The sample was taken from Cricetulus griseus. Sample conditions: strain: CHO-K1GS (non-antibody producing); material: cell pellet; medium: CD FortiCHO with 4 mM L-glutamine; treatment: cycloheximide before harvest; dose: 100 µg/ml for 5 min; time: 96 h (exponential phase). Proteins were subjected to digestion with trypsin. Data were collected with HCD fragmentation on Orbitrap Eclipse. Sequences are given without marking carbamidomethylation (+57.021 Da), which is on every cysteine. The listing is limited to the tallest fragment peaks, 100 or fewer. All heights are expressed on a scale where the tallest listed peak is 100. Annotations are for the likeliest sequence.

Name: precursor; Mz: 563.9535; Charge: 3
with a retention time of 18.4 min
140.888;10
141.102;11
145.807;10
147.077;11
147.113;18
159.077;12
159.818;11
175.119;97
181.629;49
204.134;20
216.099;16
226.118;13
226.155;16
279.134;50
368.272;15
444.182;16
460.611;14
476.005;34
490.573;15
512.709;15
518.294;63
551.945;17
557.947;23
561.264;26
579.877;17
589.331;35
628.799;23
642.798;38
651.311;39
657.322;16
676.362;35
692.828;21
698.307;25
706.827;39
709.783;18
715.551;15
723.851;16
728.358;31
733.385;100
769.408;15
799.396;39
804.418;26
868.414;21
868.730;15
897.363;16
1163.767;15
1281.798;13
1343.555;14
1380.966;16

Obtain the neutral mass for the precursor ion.
1688.839 Da; that is (m/z − 1.00728) times 3.

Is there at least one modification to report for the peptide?
Modifications to report: none.

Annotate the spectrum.
y1 +K at 147.113, y2 +G at 204.134, y6 at 518.294, y7 +A at 589.331, y8 +S at 676.362, y9 +G at 733.385, y10 +A at 804.418, b7 at 657.322, b8 +A at 728.358, b9 +A at 799.396, b10-H2O at 868.414, p-H2O^3 at 557.947, GTG internal at 216.099

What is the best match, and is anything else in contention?
#1 KEGTGPSAASAGSAGSAVGK, 0.99

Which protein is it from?
Eukaryotic translation initiation factor 3 subunit H (Eif3h, A0A9J7GKU3), residues 5 to 24.

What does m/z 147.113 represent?
At m/z 147.113: y1, corresponding to the last residue (K), charge 1+.

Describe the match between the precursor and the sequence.
The calculated value is m/z 563.9516, and the resulting error is +3.4 ppm.

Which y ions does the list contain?
y1, y2, y6, y7, y8, y9 and y10.